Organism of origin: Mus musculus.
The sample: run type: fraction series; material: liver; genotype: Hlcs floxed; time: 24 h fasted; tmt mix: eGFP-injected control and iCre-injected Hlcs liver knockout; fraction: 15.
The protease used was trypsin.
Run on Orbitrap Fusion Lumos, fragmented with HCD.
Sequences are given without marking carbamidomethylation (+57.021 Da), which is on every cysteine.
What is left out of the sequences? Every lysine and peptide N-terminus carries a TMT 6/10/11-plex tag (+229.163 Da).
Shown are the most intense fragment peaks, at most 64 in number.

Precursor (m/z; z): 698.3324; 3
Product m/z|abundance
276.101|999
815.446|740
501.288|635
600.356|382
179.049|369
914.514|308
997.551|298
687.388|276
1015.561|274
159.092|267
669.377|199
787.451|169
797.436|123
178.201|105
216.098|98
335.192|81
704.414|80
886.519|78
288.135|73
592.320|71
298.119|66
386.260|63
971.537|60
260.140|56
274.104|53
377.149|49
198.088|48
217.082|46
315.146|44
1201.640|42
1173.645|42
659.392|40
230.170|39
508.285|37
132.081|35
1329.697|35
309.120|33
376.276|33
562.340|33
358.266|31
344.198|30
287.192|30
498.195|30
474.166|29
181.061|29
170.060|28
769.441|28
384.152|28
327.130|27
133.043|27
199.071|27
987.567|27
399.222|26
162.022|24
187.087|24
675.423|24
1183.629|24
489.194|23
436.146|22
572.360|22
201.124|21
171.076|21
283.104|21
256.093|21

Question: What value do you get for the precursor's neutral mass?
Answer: 2091.975 Da, obtained as 3 × (m/z − 1.00728).

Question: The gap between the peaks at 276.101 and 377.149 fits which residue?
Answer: That is a gap of 101.048, so it matches threonine (T) (residue mass 101.048).

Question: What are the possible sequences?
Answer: GVDVSQVTWQSQGDTPC - 0.99

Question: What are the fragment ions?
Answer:
- 276.101: y(2)
- 815.446: b(6)
- 501.288: b(3)
- 600.356: b(4)
- 179.049: y(1)
- 914.514: b(7)
- 997.551: b(8)-H2O
- 687.388: b(5)
- 1015.561: b(8)
- 159.092: imm(W)
- 669.377: b(5)-H2O
- 787.451: a(6)
- 797.436: b(6)-H2O
- 216.098: internal SQ
- 886.519: a(7)
- 288.135: internal TW
- 386.260: b(2)
- 260.140: internal TW-CO
- 274.104: internal GDT
- 377.149: y(3)
- 198.088: internal SQ-H2O
- 217.082: internal DT
- 315.146: internal WQ
- 1201.640: b(9)
- 1173.645: a(9)
- 659.392: a(5)
- 230.170: tag ion
- 1329.697: b(10)
- 358.266: a(2)
- 287.192: b(1)
- 474.166: y(4)-H2O
- 133.043: imm(C(cam))
- 199.071: internal DT-H2O
- 987.567: a(8)
- 1183.629: b(9)-H2O
- 572.360: a(4)
- 201.124: internal VT
- 256.093: internal GDT-H2O